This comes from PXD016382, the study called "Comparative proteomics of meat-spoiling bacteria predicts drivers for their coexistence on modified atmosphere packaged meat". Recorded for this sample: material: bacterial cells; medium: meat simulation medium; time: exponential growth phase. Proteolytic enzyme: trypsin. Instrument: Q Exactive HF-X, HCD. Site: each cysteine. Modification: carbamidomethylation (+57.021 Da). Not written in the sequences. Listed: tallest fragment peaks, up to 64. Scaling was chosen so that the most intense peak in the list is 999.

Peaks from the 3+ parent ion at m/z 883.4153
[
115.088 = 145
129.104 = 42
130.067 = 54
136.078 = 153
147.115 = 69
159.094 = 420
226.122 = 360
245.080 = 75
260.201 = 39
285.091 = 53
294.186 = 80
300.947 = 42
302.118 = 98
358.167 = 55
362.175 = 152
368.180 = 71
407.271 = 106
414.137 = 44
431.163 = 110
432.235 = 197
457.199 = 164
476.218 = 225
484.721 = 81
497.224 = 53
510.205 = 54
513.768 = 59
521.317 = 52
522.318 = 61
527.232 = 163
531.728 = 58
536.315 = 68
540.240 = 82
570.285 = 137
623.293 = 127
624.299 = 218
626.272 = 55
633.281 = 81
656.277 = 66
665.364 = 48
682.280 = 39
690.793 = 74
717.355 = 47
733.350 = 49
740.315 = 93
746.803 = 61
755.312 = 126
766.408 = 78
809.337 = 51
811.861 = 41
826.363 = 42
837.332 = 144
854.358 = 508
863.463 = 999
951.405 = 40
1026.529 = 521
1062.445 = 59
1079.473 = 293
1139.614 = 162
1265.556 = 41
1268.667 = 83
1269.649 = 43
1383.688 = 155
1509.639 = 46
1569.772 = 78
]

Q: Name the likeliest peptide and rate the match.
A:
- VMHEENNPQWDELYPTEEIFK [0.99]

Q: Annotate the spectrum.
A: [(863.463, "y(7)"), (1026.529, "y(8)"), (854.358, "b(7)"), (159.094, "immonium W"), (226.122, "internal PQ"), (1079.473, "b(9)"), (432.235, "y(7)++"), (457.199, "internal PTEE"), (527.232, "internal PQWD"), (1139.614, "y(9)"), (1383.688, "y(11)"), (136.078, "immonium Y"), (362.175, "internal YPT"), (837.332, "b(7)-NH3"), (570.285, "internal PTEEI"), (755.312, "b(12)++"), (431.163, "internal WDE"), (407.271, "y(3)"), (302.118, "internal WD"), (740.315, "b(6)"), (1268.667, "y(10)"), (540.240, "b(9)++"), (633.281, "b(10)++"), (294.186, "y(2)"), (1569.772, "y(12)"), (766.408, "y(6)"), (245.080, "internal DE"), (690.793, "b(11)++"), (368.180, "b(3)"), (147.115, "y(1)"), (536.315, "y(4)"), (656.277, "internal PQWDE"), (746.803, "b(12)-NH3++"), (513.768, "y(8)++"), (1062.445, "b(9)-NH3"), (531.728, "b(9)-NH3++"), (626.272, "b(5)"), (358.167, "internal DEL"), (510.205, "internal HEEN"), (497.224, "b(4)"), (665.364, "y(5)"), (717.355, "internal PTEEIF"), (1509.639, "b(12)"), (129.104, "y(1)-H2O"), (826.363, "a(7)"), (811.861, "b(13)++"), (1265.556, "b(10)"), (951.405, "b(8)"), (682.280, "b(11)-NH3++")]

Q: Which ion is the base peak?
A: The signal at m/z 863.463 is annotated y(7): the last 7 residues (PTEEIFK), charge 1+.

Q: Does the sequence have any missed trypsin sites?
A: Missed cleavages: none.

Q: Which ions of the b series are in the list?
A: b3, b4, b5, b6, b7, b8, b9, b10, b11, b12 and b13.